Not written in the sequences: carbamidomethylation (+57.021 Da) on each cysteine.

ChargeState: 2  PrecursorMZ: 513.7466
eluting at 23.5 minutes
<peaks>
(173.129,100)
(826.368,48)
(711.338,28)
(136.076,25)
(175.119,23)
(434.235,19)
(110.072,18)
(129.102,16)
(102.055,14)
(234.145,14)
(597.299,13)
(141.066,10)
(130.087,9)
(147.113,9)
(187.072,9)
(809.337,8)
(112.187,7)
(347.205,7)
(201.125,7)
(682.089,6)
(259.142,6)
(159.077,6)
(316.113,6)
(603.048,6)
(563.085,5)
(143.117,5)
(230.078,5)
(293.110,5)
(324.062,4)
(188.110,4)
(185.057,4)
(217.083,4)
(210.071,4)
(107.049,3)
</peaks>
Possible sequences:
1) SLDNYSATR [0.99]
Elemental formula: C42H67N13O17
Precursor mass error: +0.8 ppm
Matched intensity: 67%
Cleavages seen: 6 of 8
Precursor neutral mass: 1025.479 Da
Fragment assignments:
173.129 → a2
826.368 → y7
711.338 → y6
136.076 → immonium Y
175.119 → y1
434.235 → y4
597.299 → y5
141.066 → internal-SA-18
809.337 → y7-17
347.205 → y3
201.125 → b2
259.142 → y2-17
159.077 → internal-SA
230.078 → internal-DN

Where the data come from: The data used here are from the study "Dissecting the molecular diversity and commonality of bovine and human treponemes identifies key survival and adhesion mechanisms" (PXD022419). The sample: organism: Treponema pedis; material: cell pellet. The enzyme used for digestion was trypsin. Spectrometer: Q Exactive.